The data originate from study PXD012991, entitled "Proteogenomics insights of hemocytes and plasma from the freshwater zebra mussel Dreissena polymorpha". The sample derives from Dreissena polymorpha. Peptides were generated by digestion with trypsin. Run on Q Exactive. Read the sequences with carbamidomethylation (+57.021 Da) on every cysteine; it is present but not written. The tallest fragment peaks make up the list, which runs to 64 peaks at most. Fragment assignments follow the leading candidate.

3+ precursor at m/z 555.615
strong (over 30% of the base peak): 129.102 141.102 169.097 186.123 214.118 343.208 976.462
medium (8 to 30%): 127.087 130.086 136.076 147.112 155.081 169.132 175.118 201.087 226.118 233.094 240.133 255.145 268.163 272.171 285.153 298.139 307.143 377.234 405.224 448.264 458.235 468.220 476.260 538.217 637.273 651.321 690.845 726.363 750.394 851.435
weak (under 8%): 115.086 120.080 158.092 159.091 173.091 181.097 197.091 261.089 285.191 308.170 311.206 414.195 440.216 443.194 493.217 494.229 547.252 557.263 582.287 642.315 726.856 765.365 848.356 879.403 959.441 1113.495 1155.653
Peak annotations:
147.112 → y1 +K
307.143 → y2 +C
493.217 → y3 +W
637.273 → y5 +GS
765.365 → y6 +K
879.403 → y7 +N
440.216 → y7^2+
976.462 → y8 +P
557.263 → y9^2+ +H
642.315 → y11^2+ +GL
690.845 → y12^2+ +P
726.363 → y13^2+ +A
214.118 → b2 +NV
285.153 → b3 +A
129.102 → y1-H2O
130.086 → y1-NH3
959.441 → y8-NH3
197.091 → b2-NH3
186.123 → a2
226.118 → APG internal
268.163 → VAP internal
308.170 → GLH internal
405.224 → PGLH internal
159.091 → imm. W
ID: NVAPGLHPNKGSWCK
Confidence in the match: 0.99
Modified residues: only the fixed ones; Formula: C73H113N23O20S; Bond coverage: 11 of 14; From protein: Dermatopontin (DPMN_014567, A0A9D4N9X5); Protein positions: 60-74; Organism: Dreissena polymorpha; Order not shown by the fragments: N1-V2, G5-L6, G11-S12